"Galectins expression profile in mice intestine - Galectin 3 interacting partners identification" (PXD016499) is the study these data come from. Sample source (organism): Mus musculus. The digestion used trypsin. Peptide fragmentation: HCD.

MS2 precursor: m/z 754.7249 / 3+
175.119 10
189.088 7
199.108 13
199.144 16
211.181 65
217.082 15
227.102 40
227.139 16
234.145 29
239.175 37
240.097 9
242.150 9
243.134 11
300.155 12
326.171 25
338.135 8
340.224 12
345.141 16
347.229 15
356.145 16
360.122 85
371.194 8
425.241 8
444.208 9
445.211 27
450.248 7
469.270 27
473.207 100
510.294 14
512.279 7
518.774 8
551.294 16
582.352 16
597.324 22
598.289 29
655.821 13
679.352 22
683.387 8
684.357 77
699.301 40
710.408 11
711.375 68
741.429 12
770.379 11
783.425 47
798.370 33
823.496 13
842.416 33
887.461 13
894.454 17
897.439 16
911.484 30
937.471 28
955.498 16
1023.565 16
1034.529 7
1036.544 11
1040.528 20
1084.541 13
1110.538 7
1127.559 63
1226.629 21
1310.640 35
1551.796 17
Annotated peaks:
y2: 234.145
y3: 347.229
y4: 510.294
y5: 597.324
y6: 684.357
y7: 783.425
y8: 911.484
y9: 1040.528
y10: 1127.559
y11: 1226.629
y14: 1551.796
b2: 239.175
b5: 598.289
b6: 711.375
b8: 937.471
b9: 1036.544
y8-NH3: 894.454
y10-NH3: 1110.538
a2: 211.181
internal SE-CO: 189.088
internal PE-CO: 199.108
internal VV: 199.144
internal SE: 217.082
internal PE: 227.102
internal PEV: 326.171
internal SSY: 338.135
internal SEQ: 345.141
internal PDM[+15.9949]: 360.122
internal PEVV: 425.241
internal VSEQ: 444.208
internal PDM[+15.9949]I: 473.207
internal PDM[+15.9949]IPE: 699.301
Call: [+26.0157]-LVPDM[+15.9949]IPEVVSEQVSSYLSK
Match confidence: 75%